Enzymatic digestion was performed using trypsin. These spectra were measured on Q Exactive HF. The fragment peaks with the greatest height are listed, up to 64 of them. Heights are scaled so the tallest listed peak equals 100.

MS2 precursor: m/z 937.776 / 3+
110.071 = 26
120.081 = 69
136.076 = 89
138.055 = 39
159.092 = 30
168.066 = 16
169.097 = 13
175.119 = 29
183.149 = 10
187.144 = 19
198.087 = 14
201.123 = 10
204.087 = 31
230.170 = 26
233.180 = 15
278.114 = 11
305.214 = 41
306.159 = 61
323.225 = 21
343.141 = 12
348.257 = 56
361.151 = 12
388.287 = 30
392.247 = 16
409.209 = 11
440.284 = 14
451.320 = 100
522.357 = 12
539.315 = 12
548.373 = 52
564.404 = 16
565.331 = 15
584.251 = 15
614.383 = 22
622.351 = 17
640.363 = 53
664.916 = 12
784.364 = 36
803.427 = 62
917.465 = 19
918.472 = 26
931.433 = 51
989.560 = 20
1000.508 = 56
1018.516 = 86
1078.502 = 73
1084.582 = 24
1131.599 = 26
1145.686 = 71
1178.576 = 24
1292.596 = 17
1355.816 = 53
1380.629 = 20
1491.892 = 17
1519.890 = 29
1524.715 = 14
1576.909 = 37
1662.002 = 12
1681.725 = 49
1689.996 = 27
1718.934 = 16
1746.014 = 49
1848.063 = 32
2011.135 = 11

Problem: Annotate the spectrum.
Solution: 175.12 -> y1 +R | 306.16 -> y2 +M | 584.25 -> y4 +YD | 784.36 -> y6 +SL | 931.43 -> y7 +F | 1078.50 -> y8 +F | 1292.60 -> y10 +DV | 392.25 -> b1 +(+304.21)-S | 539.32 -> b2 +F | 640.36 -> b3 +T | 803.43 -> b4 +Y | 917.47 -> b5 +N | 1018.52 -> b6 +T | 1131.60 -> b7 +I | 622.35 -> b3-H2O | 1000.51 -> b6-H2O | 120.08 -> F immonium | 136.08 -> Y immonium | 305.21 -> tag ion

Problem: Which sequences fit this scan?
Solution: (+304.21)-SFTYNTIGEDSDVFFSLYDMR (99%)